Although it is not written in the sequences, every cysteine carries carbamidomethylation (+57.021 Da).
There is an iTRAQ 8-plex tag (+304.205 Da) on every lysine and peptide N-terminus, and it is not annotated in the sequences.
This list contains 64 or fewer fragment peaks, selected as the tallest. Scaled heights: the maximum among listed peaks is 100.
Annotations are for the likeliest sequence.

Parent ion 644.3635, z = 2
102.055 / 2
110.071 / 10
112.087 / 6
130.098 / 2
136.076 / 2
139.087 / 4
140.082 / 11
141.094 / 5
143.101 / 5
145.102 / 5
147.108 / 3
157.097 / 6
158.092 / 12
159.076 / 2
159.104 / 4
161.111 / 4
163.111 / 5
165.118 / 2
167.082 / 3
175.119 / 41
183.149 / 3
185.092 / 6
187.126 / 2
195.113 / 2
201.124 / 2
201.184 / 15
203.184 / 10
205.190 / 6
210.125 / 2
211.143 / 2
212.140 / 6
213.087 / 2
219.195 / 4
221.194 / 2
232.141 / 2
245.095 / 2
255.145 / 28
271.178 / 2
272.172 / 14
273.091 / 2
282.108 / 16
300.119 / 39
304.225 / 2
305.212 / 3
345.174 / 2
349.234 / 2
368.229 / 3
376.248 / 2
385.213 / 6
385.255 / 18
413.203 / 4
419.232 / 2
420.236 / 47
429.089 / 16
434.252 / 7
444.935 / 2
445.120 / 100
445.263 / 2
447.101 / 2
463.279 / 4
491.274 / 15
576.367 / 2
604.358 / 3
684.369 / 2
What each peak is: y1 = 175.119, y2 = 272.172, y3 = 385.255, y6 = 684.369, b1 = 420.236, b2 = 491.274, b3 = 604.358, y1-NH3 = 158.092, y2-NH3 = 255.145, y3-NH3 = 368.229, a2 = 463.279, a3 = 576.367, PSD-H2O internal = 282.108, PSD internal = 300.119, LPSD internal = 413.203, imm. R-NH3 = 112.087, whole tag = 305.212
Best hit: DALPSDLPR
P(correct): 99%
PTMs: only the fixed ones; Formula: C49[13C]7H94N15[15N]O18; Matched intensity: 47%; Bonds covered: 6 of 8

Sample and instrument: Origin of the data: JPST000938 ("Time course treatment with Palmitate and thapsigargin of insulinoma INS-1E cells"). The sample is from Rattus rattus. The sample: material: INS-1E insulinoma cells; strain: INS-1E. Digestion protease: trypsin. The instrument was LTQ Orbitrap Velos, and the fragmentation method was HCD.